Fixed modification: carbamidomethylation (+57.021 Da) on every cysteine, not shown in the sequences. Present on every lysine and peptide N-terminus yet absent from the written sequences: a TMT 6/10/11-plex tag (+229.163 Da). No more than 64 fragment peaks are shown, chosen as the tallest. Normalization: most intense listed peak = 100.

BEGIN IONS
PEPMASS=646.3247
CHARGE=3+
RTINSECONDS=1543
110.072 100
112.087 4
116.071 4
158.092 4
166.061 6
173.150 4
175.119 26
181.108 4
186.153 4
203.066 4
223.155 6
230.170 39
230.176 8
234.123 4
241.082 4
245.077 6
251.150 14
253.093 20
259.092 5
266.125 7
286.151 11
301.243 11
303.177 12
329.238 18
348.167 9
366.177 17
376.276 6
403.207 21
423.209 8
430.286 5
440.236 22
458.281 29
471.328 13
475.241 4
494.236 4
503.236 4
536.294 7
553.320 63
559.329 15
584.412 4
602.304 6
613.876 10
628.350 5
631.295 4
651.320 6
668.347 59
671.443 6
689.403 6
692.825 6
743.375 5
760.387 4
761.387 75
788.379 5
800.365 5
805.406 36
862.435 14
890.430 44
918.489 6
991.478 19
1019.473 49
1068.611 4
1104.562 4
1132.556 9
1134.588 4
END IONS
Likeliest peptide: VETSDEEIHDLHQR
Est. probability: 99%
Elemental formula: C78[13C]4H130N23[15N]O30
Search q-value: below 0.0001
Protein's organism: Homo sapiens
Observed mass: 1935.952 Da
Annotated peaks: 175.119 y1, 303.177 y2, 440.236 y3, 553.320 y4, 668.347 y5, 805.406 y6, 403.207 y6++, 918.489 y7, 329.238 b1, 458.281 b2, 559.329 b3, 761.387 b5, 890.430 b6, 1019.473 b7, 1132.556 b8, 692.825 b10++, 158.092 y1-NH3, 286.151 y2-NH3, 423.209 y3-NH3, 536.294 y4-NH3, 651.320 y5-NH3, 788.379 y6-NH3, 628.350 b4-H2O, 743.375 b5-H2O, 301.243 a1, 430.286 a2, 862.435 a6, 991.478 a7, 1104.562 a8, 203.066 int. SD, 223.155 int. IH-CO, 241.082 int. EE-H2O, 245.077 int. DE, 251.150 int. IH, 253.093 int. HD, 259.092 int. EE, 266.125 int. HQ, 366.177 int. IHD, 494.236 int. DLHQ, 503.236 int. HDLH, 110.072 imm. H, 112.087 imm. R-NH3, 230.170 tag ion

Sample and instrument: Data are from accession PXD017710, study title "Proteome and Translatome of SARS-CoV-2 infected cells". Sample: Homo sapiens. Sample conditions: run type: fraction series; material: cells; fraction: 2. Enzymatic digestion was performed using trypsin. MS2 spectra: HCD, acquired on Q Exactive HF.